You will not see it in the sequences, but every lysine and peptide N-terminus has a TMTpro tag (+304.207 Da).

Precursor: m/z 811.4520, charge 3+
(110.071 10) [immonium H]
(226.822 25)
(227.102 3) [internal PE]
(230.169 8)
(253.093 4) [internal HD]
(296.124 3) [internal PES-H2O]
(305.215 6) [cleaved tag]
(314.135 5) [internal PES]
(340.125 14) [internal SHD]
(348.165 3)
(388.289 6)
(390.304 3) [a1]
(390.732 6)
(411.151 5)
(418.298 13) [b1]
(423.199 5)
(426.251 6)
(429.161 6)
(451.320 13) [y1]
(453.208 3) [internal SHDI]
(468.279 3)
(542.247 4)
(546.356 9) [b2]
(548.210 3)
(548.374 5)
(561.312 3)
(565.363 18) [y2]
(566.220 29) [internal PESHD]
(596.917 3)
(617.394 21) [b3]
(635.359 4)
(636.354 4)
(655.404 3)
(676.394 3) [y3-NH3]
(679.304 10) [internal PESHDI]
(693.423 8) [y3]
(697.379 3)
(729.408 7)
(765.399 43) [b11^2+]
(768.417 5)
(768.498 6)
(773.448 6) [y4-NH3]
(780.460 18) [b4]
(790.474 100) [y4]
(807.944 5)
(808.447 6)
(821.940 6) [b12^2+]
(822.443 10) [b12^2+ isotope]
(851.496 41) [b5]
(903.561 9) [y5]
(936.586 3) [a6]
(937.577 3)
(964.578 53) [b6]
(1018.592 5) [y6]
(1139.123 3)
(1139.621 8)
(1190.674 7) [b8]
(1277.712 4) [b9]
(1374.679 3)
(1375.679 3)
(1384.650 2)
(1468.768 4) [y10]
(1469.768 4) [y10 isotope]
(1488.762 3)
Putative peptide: LQAYALPESHDIPQNK
Match confidence: near certain, 99%
Formula: C97[13C]14H176N24[15N]4O32; Calculated monoisotopic mass: 2431.3357 Da; Precursor mass error: -0.6 ppm; Explained intensity: 76%; Bonds covered: 14 of 15; Precursor neutral mass: 2431.334 Da; Order not shown by the fragments: P7-E8

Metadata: Digestion protease: trypsin. Note that the instrument was Orbitrap Fusion Lumos.